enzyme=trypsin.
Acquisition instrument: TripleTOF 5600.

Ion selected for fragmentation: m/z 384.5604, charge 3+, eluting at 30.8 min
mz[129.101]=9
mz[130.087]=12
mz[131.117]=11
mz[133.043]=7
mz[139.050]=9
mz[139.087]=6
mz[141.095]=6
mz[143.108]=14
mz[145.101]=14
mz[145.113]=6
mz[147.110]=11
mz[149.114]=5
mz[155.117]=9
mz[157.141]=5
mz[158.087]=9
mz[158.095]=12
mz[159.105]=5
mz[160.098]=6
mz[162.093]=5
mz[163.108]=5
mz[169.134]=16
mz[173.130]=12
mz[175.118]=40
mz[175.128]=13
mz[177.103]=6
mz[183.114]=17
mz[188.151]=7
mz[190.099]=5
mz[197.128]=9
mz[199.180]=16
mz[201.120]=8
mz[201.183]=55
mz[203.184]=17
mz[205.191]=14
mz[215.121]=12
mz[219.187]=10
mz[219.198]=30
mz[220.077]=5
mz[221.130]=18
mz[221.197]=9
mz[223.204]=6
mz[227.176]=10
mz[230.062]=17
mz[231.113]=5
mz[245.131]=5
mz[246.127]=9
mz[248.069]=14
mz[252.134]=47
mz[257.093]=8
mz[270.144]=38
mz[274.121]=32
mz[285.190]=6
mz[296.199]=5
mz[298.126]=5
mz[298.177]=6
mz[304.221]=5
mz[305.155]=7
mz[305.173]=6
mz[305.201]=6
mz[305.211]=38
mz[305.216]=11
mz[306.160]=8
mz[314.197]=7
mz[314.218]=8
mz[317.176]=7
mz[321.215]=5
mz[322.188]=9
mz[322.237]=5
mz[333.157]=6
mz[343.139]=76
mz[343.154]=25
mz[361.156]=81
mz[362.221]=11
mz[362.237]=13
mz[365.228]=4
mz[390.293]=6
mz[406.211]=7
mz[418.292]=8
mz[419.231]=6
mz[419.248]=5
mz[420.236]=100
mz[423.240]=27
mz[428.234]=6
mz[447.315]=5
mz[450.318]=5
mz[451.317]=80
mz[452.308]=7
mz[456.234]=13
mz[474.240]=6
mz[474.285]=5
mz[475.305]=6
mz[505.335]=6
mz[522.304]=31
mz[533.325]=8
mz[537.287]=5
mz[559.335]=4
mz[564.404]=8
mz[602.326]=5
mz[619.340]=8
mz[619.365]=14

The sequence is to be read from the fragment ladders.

Precursor at m/z 384.5604 and 3+, hence neutral mass 1150.659 Da.

y fragments, read from the C-terminus, starting with one water and one proton (19.018):
y1 175.118: +156.100 = R
y2 322.188: +147.070 = F
y3 423.240: +101.052 = T
y4 522.304: +99.064 = V
y5 619.365: +97.061 = P
From: last y ion; to: whole peptide (MH+); difference: 532.30 = a mass that would fit D + L/I, or E + V, or M + P, or N + N, after taking off the terminal +304.21

b ions: N-terminus first, starting mass one proton (1.007):
b1 420.236: +419.229 = D with the terminal +304.21
b2 533.325: +113.089 = L/I

The peptide [iTRAQ8plex]-DLPVTFR is the match, with a theoretical mass of 1150.665 Da. The masses do not tell L from I, so that choice is not read from the ladders.

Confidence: 0.99
Matched peaks: 158.095 [y1-17], 175.118 [y1], 305.155 [y2-17], 305.211 [whole tag], 322.188 [y2], 406.211 [y3-17], 420.236 [b1], 423.240 [y3], 505.335 [a2], 522.304 [y4], 533.325 [b2], 602.326 [y5-17], 619.365 [y5]